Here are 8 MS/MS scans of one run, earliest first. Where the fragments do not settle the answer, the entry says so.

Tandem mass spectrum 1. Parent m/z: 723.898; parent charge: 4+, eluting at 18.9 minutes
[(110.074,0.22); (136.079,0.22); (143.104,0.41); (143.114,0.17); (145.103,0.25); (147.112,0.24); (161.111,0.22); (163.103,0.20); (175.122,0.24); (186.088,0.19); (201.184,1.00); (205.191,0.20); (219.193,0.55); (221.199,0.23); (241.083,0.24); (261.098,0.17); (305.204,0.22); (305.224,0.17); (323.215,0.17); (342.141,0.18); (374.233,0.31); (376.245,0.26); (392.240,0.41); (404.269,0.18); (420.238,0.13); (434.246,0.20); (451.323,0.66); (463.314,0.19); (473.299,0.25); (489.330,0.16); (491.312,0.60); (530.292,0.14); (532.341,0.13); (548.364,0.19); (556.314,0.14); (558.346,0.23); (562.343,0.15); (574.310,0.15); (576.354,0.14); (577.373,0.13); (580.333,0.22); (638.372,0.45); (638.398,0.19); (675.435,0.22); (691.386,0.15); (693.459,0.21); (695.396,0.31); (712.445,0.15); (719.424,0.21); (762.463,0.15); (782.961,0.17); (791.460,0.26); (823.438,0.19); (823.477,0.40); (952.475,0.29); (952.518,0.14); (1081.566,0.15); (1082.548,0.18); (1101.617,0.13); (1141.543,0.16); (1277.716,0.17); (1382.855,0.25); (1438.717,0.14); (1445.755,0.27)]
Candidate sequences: {"[iTRAQ8plex]-SVFGQEETQQAAADK[iTRAQ8plex]LEK[iTRAQ8plex] isolated at M+1": "highly likely, 85%", "[iTRAQ8plex]-SVFGQEETQ[Deamidated]QAAADK[iTRAQ8plex]LEK[iTRAQ8plex]": "less likely, 5%", "[iTRAQ8plex]-SVFGQEETQQ[Deamidated]AAADK[iTRAQ8plex]LEK[iTRAQ8plex]": "less likely, 5%"}
The extra dalton could be deamidation or an isotope peak.
Monoisotopic mass: 2890.5804 Da
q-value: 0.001
Ion assignments, assuming the first: b1 (392.24), y1 (451.32), a2 (463.31), b2-H2O (473.30), b2 (491.31), y2-H2O (562.34), b3 (638.37), y3-H2O (675.44), b4 (695.40), y9-NH3^2+ (782.96), y9^2+ (791.46), b5 (823.48), b6 (952.52), b7 (1081.57), y7 (1382.86), b10 (1438.72)

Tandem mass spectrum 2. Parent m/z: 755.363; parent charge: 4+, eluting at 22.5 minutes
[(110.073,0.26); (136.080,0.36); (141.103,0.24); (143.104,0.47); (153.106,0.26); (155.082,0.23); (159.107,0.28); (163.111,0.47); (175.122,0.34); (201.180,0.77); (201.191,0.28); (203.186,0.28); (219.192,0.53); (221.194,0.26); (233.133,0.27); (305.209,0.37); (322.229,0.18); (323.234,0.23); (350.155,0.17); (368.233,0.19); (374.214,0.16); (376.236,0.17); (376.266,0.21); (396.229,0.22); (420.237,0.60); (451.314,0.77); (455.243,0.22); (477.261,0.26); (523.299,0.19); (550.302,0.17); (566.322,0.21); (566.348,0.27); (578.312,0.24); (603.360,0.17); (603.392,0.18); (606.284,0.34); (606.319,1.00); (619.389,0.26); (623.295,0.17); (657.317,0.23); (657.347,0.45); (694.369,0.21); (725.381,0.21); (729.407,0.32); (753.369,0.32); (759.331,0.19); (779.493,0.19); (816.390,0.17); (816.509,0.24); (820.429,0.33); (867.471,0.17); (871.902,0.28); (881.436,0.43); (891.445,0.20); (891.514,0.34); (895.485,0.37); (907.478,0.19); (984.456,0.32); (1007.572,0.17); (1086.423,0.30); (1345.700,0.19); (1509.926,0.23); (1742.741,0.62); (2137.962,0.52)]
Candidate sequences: {"[iTRAQ8plex]-N[Deamidated]GEFQPGLQPMMQDRPDDMHTIR": "highly likely, 85%"}
Monoisotopic mass: 3017.4101 Da
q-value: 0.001
Ion assignments: immonium H (110.07), y1 (175.12), b1 (420.24), b2 (477.26), a3 (578.31), y5 (657.35), a4 (725.38), b4 (753.37), internal PMMQDR (759.33), y14^2+ (871.90), b5 (881.44), y8 (984.46), y18 (2137.96)

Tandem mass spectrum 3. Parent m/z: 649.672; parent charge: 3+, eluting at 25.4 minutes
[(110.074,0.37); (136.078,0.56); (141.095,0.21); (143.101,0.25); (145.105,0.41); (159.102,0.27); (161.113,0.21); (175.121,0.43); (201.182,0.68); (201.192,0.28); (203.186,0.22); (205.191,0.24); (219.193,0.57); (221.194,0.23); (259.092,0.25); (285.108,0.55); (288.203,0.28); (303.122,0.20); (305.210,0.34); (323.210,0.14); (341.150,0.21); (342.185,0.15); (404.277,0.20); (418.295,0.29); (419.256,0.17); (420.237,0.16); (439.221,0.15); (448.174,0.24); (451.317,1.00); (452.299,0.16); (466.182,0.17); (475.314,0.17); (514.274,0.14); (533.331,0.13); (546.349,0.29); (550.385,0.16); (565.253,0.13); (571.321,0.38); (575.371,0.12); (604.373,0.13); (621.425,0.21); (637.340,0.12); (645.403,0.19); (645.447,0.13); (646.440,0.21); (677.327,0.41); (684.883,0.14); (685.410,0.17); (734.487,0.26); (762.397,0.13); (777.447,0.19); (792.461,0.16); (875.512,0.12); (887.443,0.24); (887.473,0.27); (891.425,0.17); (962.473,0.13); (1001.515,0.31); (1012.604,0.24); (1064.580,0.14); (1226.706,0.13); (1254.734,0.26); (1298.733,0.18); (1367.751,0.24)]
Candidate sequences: {"[iTRAQ8plex]-NDDLEAVLQSTPPSR isolated at M+1": "less likely, 20%", "[iTRAQ8plex]-NDDLEAVLQ[Deamidated]STPPSR": "less likely, 5%"}
The extra dalton could be deamidation or an isotope peak.
Ion assignments, assuming the first: y1 (175.12), b1 (419.26), b4 (762.40), b5 (891.43), b6 (962.47)

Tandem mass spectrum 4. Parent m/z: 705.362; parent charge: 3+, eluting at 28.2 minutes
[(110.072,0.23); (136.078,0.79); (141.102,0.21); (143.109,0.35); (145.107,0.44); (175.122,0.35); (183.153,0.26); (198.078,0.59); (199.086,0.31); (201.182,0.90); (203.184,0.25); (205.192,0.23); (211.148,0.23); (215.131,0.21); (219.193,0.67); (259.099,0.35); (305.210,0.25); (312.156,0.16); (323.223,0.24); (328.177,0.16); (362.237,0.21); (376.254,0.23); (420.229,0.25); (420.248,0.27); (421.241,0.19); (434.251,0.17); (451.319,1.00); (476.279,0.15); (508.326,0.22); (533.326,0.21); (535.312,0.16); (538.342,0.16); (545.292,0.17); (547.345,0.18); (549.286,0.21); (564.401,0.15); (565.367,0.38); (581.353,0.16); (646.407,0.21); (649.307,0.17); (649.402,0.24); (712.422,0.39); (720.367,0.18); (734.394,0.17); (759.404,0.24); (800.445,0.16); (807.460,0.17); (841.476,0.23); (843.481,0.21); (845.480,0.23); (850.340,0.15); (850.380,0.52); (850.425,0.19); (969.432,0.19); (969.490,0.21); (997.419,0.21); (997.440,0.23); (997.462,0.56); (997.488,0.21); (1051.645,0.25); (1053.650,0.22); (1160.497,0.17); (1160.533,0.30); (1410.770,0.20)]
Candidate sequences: {"[iTRAQ8plex]-N[Deamidated]NDSNFYIEFGGK[iTRAQ8plex]": "highly likely, 90%", "[iTRAQ8plex]-NN[Deamidated]DSNFYIEFGGK[iTRAQ8plex]": "less likely, 5%"}
Too few site-determining ions to place the modification firmly.
Monoisotopic mass: 2113.0578 Da
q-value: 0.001
Ion assignments, assuming the first: immonium Y (136.08), b1 (420.25), y5^2+ (421.24), y1 (451.32), y3 (565.37), b3 (649.31), y4 (712.42), y5 (841.48), b5 (850.38), b6 (997.46), b7 (1160.53)

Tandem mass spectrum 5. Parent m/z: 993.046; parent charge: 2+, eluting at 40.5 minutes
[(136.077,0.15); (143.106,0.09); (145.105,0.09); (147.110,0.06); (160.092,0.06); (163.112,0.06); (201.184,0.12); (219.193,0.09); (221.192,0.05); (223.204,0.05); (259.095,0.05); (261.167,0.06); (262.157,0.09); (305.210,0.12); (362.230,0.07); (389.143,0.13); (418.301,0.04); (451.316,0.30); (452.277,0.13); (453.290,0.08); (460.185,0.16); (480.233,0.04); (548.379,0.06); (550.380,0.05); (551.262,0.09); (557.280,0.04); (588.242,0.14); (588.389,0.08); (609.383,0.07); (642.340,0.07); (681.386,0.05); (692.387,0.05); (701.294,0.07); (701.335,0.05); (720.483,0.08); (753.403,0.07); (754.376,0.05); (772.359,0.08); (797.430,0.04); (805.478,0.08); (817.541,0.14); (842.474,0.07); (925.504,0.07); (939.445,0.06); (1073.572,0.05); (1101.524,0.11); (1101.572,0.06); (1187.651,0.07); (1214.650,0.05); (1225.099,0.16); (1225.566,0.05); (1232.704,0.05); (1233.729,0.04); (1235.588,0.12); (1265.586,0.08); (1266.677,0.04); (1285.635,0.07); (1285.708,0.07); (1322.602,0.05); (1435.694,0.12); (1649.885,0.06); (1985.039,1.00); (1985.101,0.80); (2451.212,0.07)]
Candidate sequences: {"[iTRAQ8plex]-FWDAN[Deamidated]YYGLVK[iTRAQ8plex]": "less likely, 35%", "[iTRAQ8plex]-FWDANYYGLVK[iTRAQ8plex] isolated at M+1": "less likely, 5%"}
The extra dalton could be deamidation or an isotope peak.
Ion assignments, assuming the first: immonium Y (136.08), whole tag (305.21), y1 (451.32), b1 (452.28), y2 (550.38), y4 (720.48), b5 (939.45), y8 (1232.70), b7 (1265.59), b8 (1322.60), b9 (1435.69)

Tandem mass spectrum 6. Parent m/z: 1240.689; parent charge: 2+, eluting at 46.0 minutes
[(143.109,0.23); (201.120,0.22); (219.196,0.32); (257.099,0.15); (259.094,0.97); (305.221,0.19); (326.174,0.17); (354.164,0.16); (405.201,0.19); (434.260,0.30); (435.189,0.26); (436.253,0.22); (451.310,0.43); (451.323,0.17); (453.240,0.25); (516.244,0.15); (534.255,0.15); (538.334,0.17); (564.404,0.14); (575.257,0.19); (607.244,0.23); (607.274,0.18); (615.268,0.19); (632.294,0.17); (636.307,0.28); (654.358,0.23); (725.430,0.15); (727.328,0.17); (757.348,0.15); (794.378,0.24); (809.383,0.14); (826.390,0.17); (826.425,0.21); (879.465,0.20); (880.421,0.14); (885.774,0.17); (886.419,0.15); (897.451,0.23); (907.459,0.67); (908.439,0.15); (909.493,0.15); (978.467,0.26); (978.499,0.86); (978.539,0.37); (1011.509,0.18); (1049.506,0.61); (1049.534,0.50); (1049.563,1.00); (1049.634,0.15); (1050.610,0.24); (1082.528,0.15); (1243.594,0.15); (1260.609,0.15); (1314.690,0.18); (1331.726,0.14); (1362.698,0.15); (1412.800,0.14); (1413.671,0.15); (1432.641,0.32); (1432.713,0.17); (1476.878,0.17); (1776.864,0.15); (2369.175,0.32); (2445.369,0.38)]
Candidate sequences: {"[iTRAQ8plex]-MFAADGLSFSVPIDSVSK[iTRAQ8plex] isolated at M+1": "about even, 40%", "[iTRAQ8plex]-MK[iTRAQ8plex]MGNLEISVAC[Carbamidomethyl]SK[iTRAQ8plex]": "less likely, 5%"}
Different peptides fit this precursor.
Ion assignments, assuming the first: b1 (436.25), y1 (451.32), b3 (654.36), b6 (897.45), y7 (1049.63)

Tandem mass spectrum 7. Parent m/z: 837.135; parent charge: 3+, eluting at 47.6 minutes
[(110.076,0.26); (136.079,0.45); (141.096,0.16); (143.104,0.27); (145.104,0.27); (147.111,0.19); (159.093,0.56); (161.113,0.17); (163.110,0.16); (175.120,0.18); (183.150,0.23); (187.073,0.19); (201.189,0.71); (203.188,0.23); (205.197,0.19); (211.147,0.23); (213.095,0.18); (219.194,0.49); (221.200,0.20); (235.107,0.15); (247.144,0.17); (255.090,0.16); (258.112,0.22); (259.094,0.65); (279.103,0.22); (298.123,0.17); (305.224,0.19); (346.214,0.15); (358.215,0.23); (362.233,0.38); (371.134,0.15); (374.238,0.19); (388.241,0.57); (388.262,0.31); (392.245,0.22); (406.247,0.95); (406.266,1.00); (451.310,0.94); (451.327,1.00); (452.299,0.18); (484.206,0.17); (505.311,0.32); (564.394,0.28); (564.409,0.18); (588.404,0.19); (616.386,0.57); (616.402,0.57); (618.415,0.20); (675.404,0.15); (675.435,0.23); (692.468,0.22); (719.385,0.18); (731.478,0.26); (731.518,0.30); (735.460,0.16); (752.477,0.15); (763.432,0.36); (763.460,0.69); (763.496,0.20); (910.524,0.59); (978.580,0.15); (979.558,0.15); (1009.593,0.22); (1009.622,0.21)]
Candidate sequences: {"[iTRAQ8plex]-TPIFFVNAAYDSWQIK[iTRAQ8plex] isolated at M+1": "more likely than not, 70%", "[iTRAQ8plex]-TPIFFVN[Deamidated]AAYDSWQIK[iTRAQ8plex]": "less likely, 15%"}
The extra dalton could be deamidation or an isotope peak.
Ion assignments, assuming the first: immonium W (159.09), internal PIF (358.22), b1 (406.27), y1 (451.31), y2 (564.41), a3 (588.40), b3 (616.40), y3-NH3 (675.44), y3 (692.47), b4 (763.46), b5 (910.52), b6 (1009.59)

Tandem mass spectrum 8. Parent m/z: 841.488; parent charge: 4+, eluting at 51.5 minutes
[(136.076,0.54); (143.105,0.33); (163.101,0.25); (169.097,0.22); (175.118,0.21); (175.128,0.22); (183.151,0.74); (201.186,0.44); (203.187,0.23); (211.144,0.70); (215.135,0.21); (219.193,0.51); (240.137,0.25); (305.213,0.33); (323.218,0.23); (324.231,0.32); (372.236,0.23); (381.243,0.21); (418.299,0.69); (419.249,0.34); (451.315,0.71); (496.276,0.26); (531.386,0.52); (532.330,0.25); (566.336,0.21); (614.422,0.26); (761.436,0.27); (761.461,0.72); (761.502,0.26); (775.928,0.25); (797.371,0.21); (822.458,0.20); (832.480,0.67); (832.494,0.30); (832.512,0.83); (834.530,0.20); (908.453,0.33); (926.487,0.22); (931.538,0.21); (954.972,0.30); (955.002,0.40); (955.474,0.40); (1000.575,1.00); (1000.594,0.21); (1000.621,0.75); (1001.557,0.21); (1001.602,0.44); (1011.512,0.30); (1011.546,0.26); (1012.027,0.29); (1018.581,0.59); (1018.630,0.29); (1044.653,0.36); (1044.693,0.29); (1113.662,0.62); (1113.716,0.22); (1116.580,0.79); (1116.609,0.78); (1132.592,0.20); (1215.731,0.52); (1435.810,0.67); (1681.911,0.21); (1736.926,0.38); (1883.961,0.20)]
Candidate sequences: {"[iTRAQ8plex]-LLTEAVSIPIIGDADN[Deamidated]GYGNPINLK[iTRAQ8plex]R": "highly likely, 90%"}
Monoisotopic mass: 3361.8707 Da
Ion assignments: immonium Y (136.08), y1 (175.12), whole tag (305.21), internal IPI (324.23), b1 (418.30), internal PIIGD (496.28), b2 (531.39), b3-H2O (614.42), b4 (761.46), y11^2+ (775.93), b5 (832.51), y4 (834.53), y14^2+ (926.49), y15^2+ (955.00), b7-H2O (1000.59), y16^2+ (1011.55), y6 (1044.69), b8-H2O (1113.66), y18^2+ (1116.61), y8 (1215.73), y10 (1435.81), y13 (1736.93)

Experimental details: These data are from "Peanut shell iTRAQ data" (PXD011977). Material from Arachis hypogaea was analysed. Protein digestion was performed with trypsin. Recorded on TripleTOF 5600.